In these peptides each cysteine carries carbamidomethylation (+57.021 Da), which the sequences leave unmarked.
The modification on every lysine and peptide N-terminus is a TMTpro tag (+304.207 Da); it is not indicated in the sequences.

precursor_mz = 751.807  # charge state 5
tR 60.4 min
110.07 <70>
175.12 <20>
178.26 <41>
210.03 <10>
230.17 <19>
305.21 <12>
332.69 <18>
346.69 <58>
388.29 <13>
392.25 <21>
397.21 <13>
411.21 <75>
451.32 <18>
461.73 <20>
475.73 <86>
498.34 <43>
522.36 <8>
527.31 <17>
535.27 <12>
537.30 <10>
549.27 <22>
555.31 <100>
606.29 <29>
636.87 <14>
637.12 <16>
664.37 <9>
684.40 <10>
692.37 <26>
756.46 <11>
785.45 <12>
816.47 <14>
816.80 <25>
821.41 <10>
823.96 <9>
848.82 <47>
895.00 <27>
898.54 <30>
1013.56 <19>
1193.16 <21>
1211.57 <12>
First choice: SYHEEFNPPKEPMKDDITGEPLIR (99%)
Molecular formula: C150[13C]21H267N35[15N]6O50S | Matched intensity: 79% | Bonds covered: 15 of 23 | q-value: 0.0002 | Source protein: Adenylate kinase 2, mitochondrial (Ak2, Q9WTP6) | Protein positions: 151-174 | Order not shown by the fragments: P9-E11, P12-D15, G19-E20, P21-I23
Peak annotations:
110.07 <70> imm H
175.12 <20> y1
178.26 <41> n/a
210.03 <10> n/a
230.17 <19> n/a
305.21 <12> cleaved tag
332.69 <18> n/a
346.69 <58> b3(2+)
388.29 <13> n/a
392.25 <21> b1
397.21 <13> internal-GEPL
411.21 <75> b4(2+)
451.32 <18> n/a
461.73 <20> n/a
475.73 <86> b5(2+)
498.34 <43> y4
522.36 <8> n/a
527.31 <17> a2
535.27 <12> n/a
537.30 <10> b2-H2O
549.27 <22> b6(2+)
555.31 <100> b2
606.29 <29> b7(2+)
636.87 <14> n/a
637.12 <16> n/a
664.37 <9> a3
684.40 <10> y6
692.37 <26> b3
756.46 <11> internal-PPKE
785.45 <12> y7
816.47 <14> y16(3+)
816.80 <25> y16(3+) M+1
821.41 <10> b4
823.96 <9> n/a
848.82 <47> y17(3+)
895.00 <27> y13(2+)
898.54 <30> y8
1013.56 <19> y9
1193.16 <21> n/a
1211.57 <12> b7

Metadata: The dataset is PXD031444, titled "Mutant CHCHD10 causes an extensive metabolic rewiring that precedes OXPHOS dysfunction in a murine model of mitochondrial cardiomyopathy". Material from Mus musculus was analysed. Cleaved with trypsin. Spectra were acquired by HCD fragmentation; the instrument was Orbitrap Fusion Lumos.